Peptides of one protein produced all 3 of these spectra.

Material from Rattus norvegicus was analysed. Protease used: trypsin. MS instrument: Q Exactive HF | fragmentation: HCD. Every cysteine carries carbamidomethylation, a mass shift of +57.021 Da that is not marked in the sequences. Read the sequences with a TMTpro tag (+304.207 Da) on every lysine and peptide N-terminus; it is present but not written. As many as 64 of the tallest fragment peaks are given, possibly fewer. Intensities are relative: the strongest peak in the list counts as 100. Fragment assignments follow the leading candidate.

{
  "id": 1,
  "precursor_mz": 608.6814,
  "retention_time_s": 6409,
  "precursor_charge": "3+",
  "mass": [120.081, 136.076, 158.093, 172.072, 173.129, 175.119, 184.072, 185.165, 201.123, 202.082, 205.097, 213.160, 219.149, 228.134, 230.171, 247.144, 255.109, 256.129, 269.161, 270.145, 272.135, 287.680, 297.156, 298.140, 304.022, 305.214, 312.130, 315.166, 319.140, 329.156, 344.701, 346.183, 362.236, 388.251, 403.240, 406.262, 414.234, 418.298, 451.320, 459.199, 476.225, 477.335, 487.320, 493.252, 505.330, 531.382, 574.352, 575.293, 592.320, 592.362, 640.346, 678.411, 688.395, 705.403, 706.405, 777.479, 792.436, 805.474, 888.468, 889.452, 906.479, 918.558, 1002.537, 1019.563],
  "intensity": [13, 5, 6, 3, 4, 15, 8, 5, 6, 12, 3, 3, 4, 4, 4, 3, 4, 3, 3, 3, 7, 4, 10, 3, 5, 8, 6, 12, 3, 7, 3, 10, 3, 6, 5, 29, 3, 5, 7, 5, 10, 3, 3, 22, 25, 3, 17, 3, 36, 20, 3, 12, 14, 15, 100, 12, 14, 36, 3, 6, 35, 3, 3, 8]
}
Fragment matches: b4 at 706.405, y5 at 592.320, b5 at 805.474, y8 at 906.479, b1 at 406.262, b2 at 505.330, y4 at 493.252, b3 at 592.362, b3-H2O at 574.352, y1 at 175.119, y6 at 705.403, y7 at 792.436, b4-H2O at 688.395, Imm-F at 120.081, internal INS at 315.166, a4 at 678.411, internal SN at 202.082, a5 at 777.479, internal INS-H2O at 297.156, y4-NH3 at 476.225, y3 at 346.183, cleaved tag at 305.214, y9 at 1019.563, internal SN-H2O at 184.072, y3-NH3 at 329.156, y2-NH3 at 272.135, y8-NH3 at 889.452, internal SI at 201.123, y1-NH3 at 158.093, internal VI-CO at 185.165, internal IN at 228.134, internal SI-CO at 173.129, internal VF-CO at 219.149, b2-H2O at 487.320, internal VI at 213.160, y9-NH3 at 1002.537, b6 at 918.558, y5-NH3 at 575.293, internal SNVI at 414.234, internal FGN at 319.140, internal VF at 247.144, y8-H2O at 888.468, internal GN at 172.072, internal FG at 205.097, a2 at 477.335
Top hit: TVSNVINSIVFGNR
Probability correct: 0.99

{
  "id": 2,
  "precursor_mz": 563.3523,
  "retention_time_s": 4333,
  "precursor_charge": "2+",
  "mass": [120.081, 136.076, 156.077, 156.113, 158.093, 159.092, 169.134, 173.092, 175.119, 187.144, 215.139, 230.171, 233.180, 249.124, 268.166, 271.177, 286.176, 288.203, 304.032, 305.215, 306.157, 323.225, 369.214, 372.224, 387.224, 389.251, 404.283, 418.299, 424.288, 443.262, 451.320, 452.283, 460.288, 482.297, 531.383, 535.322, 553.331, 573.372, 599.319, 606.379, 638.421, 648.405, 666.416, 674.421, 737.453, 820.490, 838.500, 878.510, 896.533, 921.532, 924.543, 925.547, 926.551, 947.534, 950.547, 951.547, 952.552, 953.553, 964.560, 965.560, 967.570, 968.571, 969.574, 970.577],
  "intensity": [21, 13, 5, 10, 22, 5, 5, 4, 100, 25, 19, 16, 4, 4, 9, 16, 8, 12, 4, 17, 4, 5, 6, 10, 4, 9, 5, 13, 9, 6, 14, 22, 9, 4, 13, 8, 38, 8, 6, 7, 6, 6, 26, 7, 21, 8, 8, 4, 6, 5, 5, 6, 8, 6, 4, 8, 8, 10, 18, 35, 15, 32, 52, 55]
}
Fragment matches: y1 at 175.119, b2 at 553.331, b3 at 666.416, internal TI-CO at 187.144, y1-NH3 at 158.093, b1 at 452.283, b4 at 737.453, Imm-F at 120.081, internal TI at 215.139, cleaved tag at 305.215, y2-NH3 at 271.177, y2 at 288.203, y3-NH3 at 372.224, internal TIA-H2O at 268.166, a1 at 424.288, y4 at 460.288, y3 at 389.251, y5 at 573.372, internal TIA at 286.176, b5 at 838.500, b2-H2O at 535.322, b5-H2O at 820.490, y6 at 674.421, b3-H2O at 648.405, a3 at 638.421, y4-NH3 at 443.262, internal AT at 173.092, internal TIAT at 387.224
Top hit: FTIATLR
Probability correct: 0.99

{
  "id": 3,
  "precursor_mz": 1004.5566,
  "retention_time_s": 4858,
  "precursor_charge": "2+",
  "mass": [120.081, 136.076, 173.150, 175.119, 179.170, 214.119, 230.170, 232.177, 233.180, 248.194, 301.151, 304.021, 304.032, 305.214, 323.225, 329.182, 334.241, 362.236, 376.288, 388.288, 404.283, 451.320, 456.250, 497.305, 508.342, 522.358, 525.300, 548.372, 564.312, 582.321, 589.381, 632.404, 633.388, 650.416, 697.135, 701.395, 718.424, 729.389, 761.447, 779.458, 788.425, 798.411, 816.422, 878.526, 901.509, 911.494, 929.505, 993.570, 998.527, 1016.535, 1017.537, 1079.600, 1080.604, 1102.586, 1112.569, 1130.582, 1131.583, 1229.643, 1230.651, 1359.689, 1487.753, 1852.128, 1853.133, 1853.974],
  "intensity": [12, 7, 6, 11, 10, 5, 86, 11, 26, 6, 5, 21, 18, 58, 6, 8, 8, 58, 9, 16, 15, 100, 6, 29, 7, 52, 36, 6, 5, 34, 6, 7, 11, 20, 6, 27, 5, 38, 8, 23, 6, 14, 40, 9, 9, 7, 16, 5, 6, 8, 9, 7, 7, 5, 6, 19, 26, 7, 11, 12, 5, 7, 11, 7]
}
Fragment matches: y1 at 451.320, cleaved tag at 305.214, b1 at 362.236, y2 at 522.358, b5 at 816.422, b4 at 729.389, b2 at 525.300, b3 at 582.321, a2 at 497.305, a4 at 701.395, b8 M+1 at 1131.583, y4 at 779.458, y3 at 650.416, b8 at 1130.582, b6 at 929.505, b5-H2O at 798.411, Imm-F at 120.081, y3-NH3 at 633.388, b7 M+1 at 1017.537, a6 at 901.509, y5 at 878.526, b7 at 1016.535, y4-H2O at 761.447, a1 at 334.241, Imm-Y at 136.076, y3-H2O at 632.404, y7 M+1 at 1080.604, y7 at 1079.600, b6-H2O at 911.494, b9 at 1229.643, b8-H2O at 1112.569, b7-H2O at 998.527, a5 at 788.425, b3-H2O at 564.312, a8 at 1102.586, internal SNV at 301.151, internal NV at 214.119
Top hit: GYGFSLSNVEQAK
Probability correct: 0.99

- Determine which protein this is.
  Cytochrome P450 2A2 (Cyp2a2, P15149).

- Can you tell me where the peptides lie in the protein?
  GYGFSLSNVEQAK (112-124), FTIATLR (129-135), TVSNVINSIVFGNR (176-189).

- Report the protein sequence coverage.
  34 of 492 residues (7%).